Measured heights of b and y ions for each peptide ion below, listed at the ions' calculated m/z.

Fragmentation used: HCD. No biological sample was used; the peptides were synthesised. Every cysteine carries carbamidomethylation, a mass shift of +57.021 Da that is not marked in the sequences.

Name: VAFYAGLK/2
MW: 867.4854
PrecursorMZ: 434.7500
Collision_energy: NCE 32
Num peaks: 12
147.113 38 y1
171.113 72 b2
260.197 23 y2
276.163 1 y5 2+
317.218 73 y3
318.181 12 b3
349.697 4 y6 2+
388.255 86 y4
481.245 3 b4
551.319 72 y5
698.387 100 y6
769.424 72 y7

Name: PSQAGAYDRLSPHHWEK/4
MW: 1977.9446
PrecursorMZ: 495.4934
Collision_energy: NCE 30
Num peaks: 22
147.113 78 y1
185.092 47 b2
276.155 12 y2
300.150 41 y4 2+
313.151 14 b3
384.188 11 b4
417.206 8 y6 2+
462.235 51 y3
513.588 11 y12 3+
532.595 24 y13 3+
556.274 21 y14 3+
573.781 8 b11 2+
595.315 17 y9 2+
599.294 47 y4
622.307 14 b12 2+
652.828 11 y10 2+
690.836 9 b13 2+
734.360 27 y11 2+
769.879 18 y12 2+
798.389 80 y13 2+
833.405 15 y6
833.908 100 y14 2+

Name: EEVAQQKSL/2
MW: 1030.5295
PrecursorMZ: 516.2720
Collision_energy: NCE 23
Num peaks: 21
132.102 20 y1
219.134 38 y2
259.092 56 b2
302.177 4 y5 2+
337.695 15 y6 2+
347.229 30 y3
358.161 19 b3
387.229 30 y7 2+
407.209 3 b7 2+
429.198 6 b4
450.725 16 b8 2+
451.751 2 y8 2+
475.287 46 y4
557.257 5 b5
603.346 51 y5
674.383 100 y6
685.315 8 b6
773.452 58 y7
813.410 8 b7
900.442 10 b8
902.494 2 y8

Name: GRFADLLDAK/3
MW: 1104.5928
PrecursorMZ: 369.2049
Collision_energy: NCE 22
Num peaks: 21
147.113 14 y1
167.092 1 y3 2+
181.103 1 b3 2+
214.130 5 b2
216.621 1 b4 2+
218.150 46 y2
223.634 11 y4 2+
274.135 6 b5 2+
280.176 8 y5 2+
330.677 11 b6 2+
333.177 71 y3
337.690 1 y6 2+
361.198 9 b3
387.219 1 b7 2+
432.235 16 b4
446.261 80 y4
547.262 100 b5
559.345 18 y5
660.346 55 b6
674.372 9 y6
773.430 1 b7

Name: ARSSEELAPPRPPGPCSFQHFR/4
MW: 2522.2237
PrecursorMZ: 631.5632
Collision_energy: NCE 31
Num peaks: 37
175.119 8 y1
266.130 2 b5 2+
322.187 6 y2
330.651 6 b6 2+
387.193 10 b7 2+
402.210 2 b4
411.206 3 y6 2+
422.712 3 b8 2+
459.246 11 y3
528.261 2 y13 3+
531.252 12 b5
539.748 3 y8 2+
560.612 27 y14 3+
584.291 2 y15 3+
587.305 13 y4
597.293 2 b17 3+
597.815 4 b11 2+
646.316 1 b18 3+
660.295 62 b6
665.311 7 y11 2+
723.378 19 b14 2+
734.373 9 y5
743.362 3 y12 2+
771.905 1 b15 2+
773.379 35 b7
791.888 36 y13 2+
821.405 12 y6
840.415 100 y14 2+
844.416 30 b8
851.920 4 b16 2+
875.933 18 y15 2+
895.436 5 b17 2+
932.475 4 y16 2+
968.970 1 b18 2+
981.436 4 y7
1033.000 1 b19 2+
1329.616 4 y11

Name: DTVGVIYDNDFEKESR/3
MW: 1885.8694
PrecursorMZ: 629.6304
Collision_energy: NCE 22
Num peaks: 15
217.082 11 b2
262.151 1 y2
316.150 4 b3
373.172 12 b4
472.240 11 b5
512.738 2 y8 2+
519.289 1 y4
570.252 6 y9 2+
585.324 2 b6
651.784 34 y10 2+
708.326 80 y11 2+
757.860 17 y12 2+
786.370 100 y13 2+
835.905 32 y14 2+
1139.496 1 y9

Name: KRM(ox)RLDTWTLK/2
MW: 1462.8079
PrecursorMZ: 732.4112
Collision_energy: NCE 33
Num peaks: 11
147.113 51 y1
260.197 21 y2
285.203 11 b2
361.245 18 y3
408.729 16 b6 2+
547.324 12 y4
602.816 10 b9 2+
648.372 69 y5
659.358 18 b10 2+
668.364 100 y10 2+
816.451 12 b6

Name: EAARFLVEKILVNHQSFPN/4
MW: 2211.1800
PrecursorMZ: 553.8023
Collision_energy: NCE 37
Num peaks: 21
133.061 68 y1
201.087 8 b2
230.114 93 y2
344.692 6 b6 2+
428.225 9 b4
522.795 8 b9 2+
540.979 53 b14 3+
575.294 16 b5
579.338 69 b10 2+
583.665 62 b15 3+
595.661 9 y15 3+
612.676 60 b16 3+
635.880 15 b11 2+
671.374 19 y17 3+
688.378 48 b6
742.435 19 b13 2+
787.446 71 b7
810.965 82 b14 2+
916.489 100 b8
918.510 17 b16 2+
1044.584 34 b9

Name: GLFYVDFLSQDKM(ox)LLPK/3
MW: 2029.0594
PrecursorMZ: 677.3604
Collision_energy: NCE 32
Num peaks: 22
147.113 6 y1
171.113 22 b2
244.166 100 y2
318.181 24 b3
357.250 8 y3
470.334 2 y4
481.245 4 b4
538.294 9 y9 2+
594.836 6 y10 2+
668.371 15 y11 2+
725.884 30 y12 2+
745.464 5 y6
775.418 48 y13 2+
837.416 1 b14 2+
856.950 32 y14 2+
860.491 4 y7
930.484 18 y15 2+
988.550 6 y8
1075.582 16 y9
1188.666 4 y10
1335.734 2 y11
1450.761 2 y12

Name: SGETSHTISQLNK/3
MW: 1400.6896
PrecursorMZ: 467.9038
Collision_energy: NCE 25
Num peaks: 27
145.061 35 b2
147.113 4 y1
261.156 7 y2
274.103 10 b3
295.169 1 y5 2+
300.125 3 b6 2+
350.648 3 b7 2+
374.240 5 y3
375.151 1 b4
407.190 2 b8 2+
450.707 1 b9 2+
470.764 13 y8 2+
502.298 3 y4
514.280 14 y9 2+
564.804 64 y10 2+
589.330 26 y5
599.242 1 b6
629.325 73 y11 2+
657.836 100 y12 2+
700.290 4 b7
702.414 10 y6
803.462 13 y7
813.374 1 b8
900.406 1 b9
940.521 2 y8
1027.553 1 y9
1028.464 1 b10

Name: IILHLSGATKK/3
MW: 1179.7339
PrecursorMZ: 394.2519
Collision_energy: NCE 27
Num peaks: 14
147.113 13 y1
227.175 14 b2
239.163 1 b4 2+
275.208 3 y2
296.177 1 y6 2+
376.255 2 y3
421.248 70 y8 2+
477.318 9 b4
477.790 100 y9 2+
504.314 9 y5
534.332 82 y10 2+
591.346 25 y6
704.430 39 y7
841.489 9 y8

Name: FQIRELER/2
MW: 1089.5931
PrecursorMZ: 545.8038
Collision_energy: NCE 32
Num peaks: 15
175.119 100 y1
276.134 53 b2
304.162 6 y2
351.698 3 y5 2+
389.218 4 b3
408.240 12 y6 2+
417.246 20 y3
458.748 2 b7 2+
472.270 6 y7 2+
545.319 26 b4
674.362 15 b5
702.389 2 y5
787.446 13 b6
815.473 2 y6
916.489 79 b7

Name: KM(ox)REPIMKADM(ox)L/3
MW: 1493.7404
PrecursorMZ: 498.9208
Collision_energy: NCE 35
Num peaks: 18
132.102 100 y1
279.137 58 y2
281.144 64 b4 2+
329.671 17 b5 2+
386.213 53 b6 2+
432.239 13 b3
451.733 12 b7 2+
515.780 33 b8 2+
551.299 44 b9 2+
561.281 38 b4
593.296 19 y5
608.812 91 b10 2+
610.312 24 y10 2+
682.330 26 b11 2+
683.830 34 y11 2+
724.337 58 y6
771.418 13 b6
902.459 17 b7